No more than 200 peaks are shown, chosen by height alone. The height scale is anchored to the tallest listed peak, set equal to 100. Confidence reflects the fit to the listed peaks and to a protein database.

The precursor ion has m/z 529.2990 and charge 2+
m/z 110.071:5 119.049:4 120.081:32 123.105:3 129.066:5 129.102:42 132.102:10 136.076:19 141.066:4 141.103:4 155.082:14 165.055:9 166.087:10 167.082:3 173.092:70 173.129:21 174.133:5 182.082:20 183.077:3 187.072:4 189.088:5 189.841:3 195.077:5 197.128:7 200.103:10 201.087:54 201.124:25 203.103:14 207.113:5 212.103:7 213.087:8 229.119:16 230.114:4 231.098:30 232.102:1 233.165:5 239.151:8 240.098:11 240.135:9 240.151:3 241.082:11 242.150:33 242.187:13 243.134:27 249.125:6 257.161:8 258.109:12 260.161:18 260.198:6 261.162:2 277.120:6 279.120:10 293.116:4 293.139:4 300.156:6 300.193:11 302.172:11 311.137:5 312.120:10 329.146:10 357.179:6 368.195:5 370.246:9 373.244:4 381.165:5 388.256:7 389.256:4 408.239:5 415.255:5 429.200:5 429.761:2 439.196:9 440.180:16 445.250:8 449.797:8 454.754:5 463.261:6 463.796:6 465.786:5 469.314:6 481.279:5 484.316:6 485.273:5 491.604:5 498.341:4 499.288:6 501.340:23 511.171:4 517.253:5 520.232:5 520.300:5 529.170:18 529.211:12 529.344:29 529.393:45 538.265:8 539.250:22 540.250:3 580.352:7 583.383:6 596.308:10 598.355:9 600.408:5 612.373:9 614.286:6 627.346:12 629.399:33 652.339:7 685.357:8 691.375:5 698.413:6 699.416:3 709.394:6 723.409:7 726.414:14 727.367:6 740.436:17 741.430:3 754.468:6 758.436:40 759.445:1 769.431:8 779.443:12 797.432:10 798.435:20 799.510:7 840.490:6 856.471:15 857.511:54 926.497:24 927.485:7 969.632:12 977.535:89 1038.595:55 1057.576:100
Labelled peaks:
173.092	a2
201.087	b2
857.511	y7
758.436	y6
242.150	y2-H2O
629.399	y5
243.134	y2-NH3
926.497	b8
501.340	y4
539.250	b5-H2O
798.435	b7
260.161	y2
740.436	y6-H2O
132.102	y1
370.246	internal QKL
612.373	y5-NH3
685.357	b6
499.288	internal EQKL
484.316	y4-NH3
357.179	internal VEQ
300.156	b3
840.490	y7-NH3
485.273	internal VEQK
429.200	b4
373.244	y3
540.250	b5-H2O isotope
183.077	b2-H2O
261.162	y2 isotope
759.445	y6 isotope
Assignment: AEVEQKLQL
How sure: 99%
Formula: C46H80N12O16
Theoretical neutral mass: 1056.5815 Da
Precursor error: +1.8 ppm
Share of listed intensity explained: 31%
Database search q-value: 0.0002
Protein: Cell division cycle and apoptosis regulator protein 1 (CCAR1, Q8IX12)
Precursor neutral mass: 1056.583 Da
Residues whose order the peaks leave open: A1-E2
Likely interfering peptide: QEAQVLKQL/2 at m/z 528.81, with b2 258.109, b3 329.146, y3 388.256, y5 600.408, y7 799.510

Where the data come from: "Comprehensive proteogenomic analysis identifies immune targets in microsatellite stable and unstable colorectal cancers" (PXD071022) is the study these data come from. The origin of the sample is Homo sapiens. Sample conditions: material: primary tumor tissue (colon); clinical group: colorectal signet ring cell carcinoma; extract: HLA class I peptides (W6/32 immunoprecipitation). Prep note: protease digestion skipped. Acquired on Orbitrap Ascend.